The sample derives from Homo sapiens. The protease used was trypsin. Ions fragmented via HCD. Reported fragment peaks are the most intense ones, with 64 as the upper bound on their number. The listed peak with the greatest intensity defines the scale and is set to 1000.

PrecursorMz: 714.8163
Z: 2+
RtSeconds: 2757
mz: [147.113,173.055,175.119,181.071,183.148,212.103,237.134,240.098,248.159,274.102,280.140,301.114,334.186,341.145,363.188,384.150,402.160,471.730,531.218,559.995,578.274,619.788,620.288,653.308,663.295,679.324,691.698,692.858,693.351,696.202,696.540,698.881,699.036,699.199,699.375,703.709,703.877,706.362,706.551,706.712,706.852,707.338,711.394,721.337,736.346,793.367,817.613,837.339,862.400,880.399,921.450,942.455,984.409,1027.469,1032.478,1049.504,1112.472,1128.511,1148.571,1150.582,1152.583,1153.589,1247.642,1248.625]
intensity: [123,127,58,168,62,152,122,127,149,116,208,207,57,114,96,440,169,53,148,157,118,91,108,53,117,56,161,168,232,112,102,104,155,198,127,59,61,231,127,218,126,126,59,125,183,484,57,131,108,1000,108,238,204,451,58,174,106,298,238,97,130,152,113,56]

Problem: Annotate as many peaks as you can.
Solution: y1 +K (147.113), y2 +T (248.159), y3 +D (363.188), y5 +SQ (578.274), y6 +T (679.324), y7 +G (736.346), y8 +G (793.367), y9 +S (880.399), y10 +F (1027.469), y11 +T (1128.511), b1 +(carb)-E (173.055), b2 +Q (301.114), b3 +T (402.160), y12-H2O^2 (619.788), b3-H2O (384.150), b4-H2O (531.218), y12-H2O^2 M+1 (620.288)

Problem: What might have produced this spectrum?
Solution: (carb)-EQTFSGGTSQDTK, confident, 99%

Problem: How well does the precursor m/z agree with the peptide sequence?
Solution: The calculated m/z equals 714.8155; accordingly, the error equals +1.1 ppm.

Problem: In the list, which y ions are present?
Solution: y1, y2, y3, y5, y6, y7, y8, y9, y10 and y11.

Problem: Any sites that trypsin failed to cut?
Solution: No missed cleavages.

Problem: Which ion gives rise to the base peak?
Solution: The peak at m/z 880.399 is the ion y9, which here means the last 9 residues (SGGTSQDTK), charge 1+.